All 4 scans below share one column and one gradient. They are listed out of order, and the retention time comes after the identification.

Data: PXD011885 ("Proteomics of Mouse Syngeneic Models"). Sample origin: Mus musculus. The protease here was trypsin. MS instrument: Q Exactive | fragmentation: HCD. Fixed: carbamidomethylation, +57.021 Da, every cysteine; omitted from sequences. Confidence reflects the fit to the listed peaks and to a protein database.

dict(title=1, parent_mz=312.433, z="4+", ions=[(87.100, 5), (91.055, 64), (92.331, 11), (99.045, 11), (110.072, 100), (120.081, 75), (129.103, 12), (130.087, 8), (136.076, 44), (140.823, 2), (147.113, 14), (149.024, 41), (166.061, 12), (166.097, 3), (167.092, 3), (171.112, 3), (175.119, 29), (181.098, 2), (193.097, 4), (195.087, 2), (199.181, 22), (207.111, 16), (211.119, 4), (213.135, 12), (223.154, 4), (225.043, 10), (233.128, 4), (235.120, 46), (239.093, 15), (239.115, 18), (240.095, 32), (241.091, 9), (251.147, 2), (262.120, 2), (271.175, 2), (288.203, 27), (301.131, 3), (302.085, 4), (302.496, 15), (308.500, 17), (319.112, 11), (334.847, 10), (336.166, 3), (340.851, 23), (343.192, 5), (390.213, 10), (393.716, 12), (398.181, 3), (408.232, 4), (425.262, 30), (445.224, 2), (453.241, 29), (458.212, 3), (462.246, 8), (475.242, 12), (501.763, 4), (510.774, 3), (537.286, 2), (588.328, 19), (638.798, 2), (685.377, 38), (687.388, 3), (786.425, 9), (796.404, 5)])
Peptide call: LLPHTPYHIR
ID confidence: 99%
Fragment assignments: 175.119: y1 +R | 288.203: y2 +I | 425.262: y3 +H | 213.135: y3^2 | 588.328: y4 +Y | 685.377: y5 +P | 343.192: y5^2 | 786.425: y6 +T | 393.716: y6^2 | 462.246: y7^2 +H | 308.500: y7^3 | 510.774: y8^2 +P | 340.851: y8^3 | 271.175: y2-NH3 | 408.232: y3-NH3 | 453.241: y7-H2O^2 | 501.763: y8-H2O^2 | 199.181: a2 | 211.119: internal HT-CO | 235.120: internal PH | 239.115: internal HT | 301.131: internal YH | 336.166: internal PHT | 398.181: internal PYH | 110.072: Imm-H | 136.076: Imm-Y
tR = 53.7 min

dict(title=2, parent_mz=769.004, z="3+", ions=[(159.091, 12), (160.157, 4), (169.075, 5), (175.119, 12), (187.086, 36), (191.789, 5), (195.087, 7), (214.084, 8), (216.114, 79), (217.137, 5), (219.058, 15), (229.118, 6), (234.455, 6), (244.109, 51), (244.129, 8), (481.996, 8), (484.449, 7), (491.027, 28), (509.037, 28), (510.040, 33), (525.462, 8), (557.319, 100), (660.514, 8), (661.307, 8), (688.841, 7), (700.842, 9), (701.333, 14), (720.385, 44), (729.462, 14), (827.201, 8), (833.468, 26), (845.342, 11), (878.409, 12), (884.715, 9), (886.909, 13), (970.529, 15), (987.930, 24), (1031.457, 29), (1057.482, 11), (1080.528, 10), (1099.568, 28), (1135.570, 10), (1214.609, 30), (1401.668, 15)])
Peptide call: GWSSDENEWDEHLYPVWR
ID confidence: 99%
Fragment assignments: 175.119: y1 +R | 557.319: y4 +PVW | 720.385: y5 +Y | 833.468: y6 +L | 970.529: y7 +H | 1099.568: y8 +E | 1214.609: y9 +D | 700.842: y10^2 +W | 886.909: y13^2 +ENE | 987.930: y15^2 +SD | 1031.457: y16^2 +S | 244.109: b2 +GW | 216.114: a2 | 159.091: Imm-W
tR = 109.2 min

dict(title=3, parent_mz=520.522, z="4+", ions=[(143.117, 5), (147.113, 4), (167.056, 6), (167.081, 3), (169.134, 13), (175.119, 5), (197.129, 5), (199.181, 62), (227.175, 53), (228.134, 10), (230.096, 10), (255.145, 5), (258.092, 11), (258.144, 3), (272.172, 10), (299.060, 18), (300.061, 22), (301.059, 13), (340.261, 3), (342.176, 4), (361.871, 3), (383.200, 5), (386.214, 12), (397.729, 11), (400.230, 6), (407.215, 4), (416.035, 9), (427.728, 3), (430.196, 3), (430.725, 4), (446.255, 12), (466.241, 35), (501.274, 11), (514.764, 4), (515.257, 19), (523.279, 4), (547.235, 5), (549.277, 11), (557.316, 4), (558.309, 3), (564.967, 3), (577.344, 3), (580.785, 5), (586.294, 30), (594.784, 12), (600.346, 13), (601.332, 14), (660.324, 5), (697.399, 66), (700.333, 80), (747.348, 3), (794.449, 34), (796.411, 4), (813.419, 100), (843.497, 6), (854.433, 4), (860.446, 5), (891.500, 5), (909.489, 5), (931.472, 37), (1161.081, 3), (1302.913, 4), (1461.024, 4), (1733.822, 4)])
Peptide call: NSAHHISLAPCPPPVTPQR
ID confidence: 95%
Fragment assignments: 175.119: y1 +R | 400.230: y3 +PQ | 501.274: y4 +T | 600.346: y5 +V | 697.399: y6 +P | 794.449: y7 +P | 397.729: y7^2 | 891.500: y8 +P | 446.255: y8^2 | 547.235: b5 | 660.324: b6 +I | 747.348: b7 +S | 860.446: b8 +L | 430.725: b8^2 | 931.472: b9 +A | 466.241: b9^2 | 514.764: b10^2 +P | 594.784: b11^2 +C | 383.200: y3-NH3
tR = 59.5 min

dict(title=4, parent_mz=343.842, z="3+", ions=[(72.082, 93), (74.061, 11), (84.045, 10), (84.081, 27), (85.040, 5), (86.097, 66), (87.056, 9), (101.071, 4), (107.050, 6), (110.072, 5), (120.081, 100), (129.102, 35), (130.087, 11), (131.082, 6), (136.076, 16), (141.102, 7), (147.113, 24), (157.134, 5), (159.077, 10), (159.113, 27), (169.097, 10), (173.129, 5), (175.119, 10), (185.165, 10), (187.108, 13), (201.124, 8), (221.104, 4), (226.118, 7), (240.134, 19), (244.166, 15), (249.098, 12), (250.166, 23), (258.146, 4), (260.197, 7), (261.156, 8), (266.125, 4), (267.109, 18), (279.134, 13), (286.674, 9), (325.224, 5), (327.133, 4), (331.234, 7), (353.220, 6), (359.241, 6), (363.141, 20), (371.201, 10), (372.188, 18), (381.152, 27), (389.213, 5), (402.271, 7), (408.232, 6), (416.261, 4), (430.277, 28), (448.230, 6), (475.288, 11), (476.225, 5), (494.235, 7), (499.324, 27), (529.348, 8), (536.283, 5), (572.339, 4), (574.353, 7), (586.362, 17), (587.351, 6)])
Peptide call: EHNIFQNK
ID confidence: 99%
Fragment assignments: 147.113: y1 +K | 74.061: y1^2 | 261.156: y2 +N | 131.082: y2^2 | 389.213: y3 +Q | 536.283: y4 +F | 267.109: b2 +EH | 381.152: b3 +N | 494.235: b4 +I | 129.102: y1-H2O | 130.087: y1-NH3 | 371.201: y3-H2O | 372.188: y3-NH3 | 249.098: b2-H2O | 363.141: b3-H2O | 476.225: b4-H2O | 84.045: Imm-E-H2O | 84.081: Imm-K-NH3 | 86.097: Imm-L/I | 87.056: Imm-N | 101.071: Imm-Q | 110.072: Imm-H | 120.081: Imm-F
tR = 34.6 min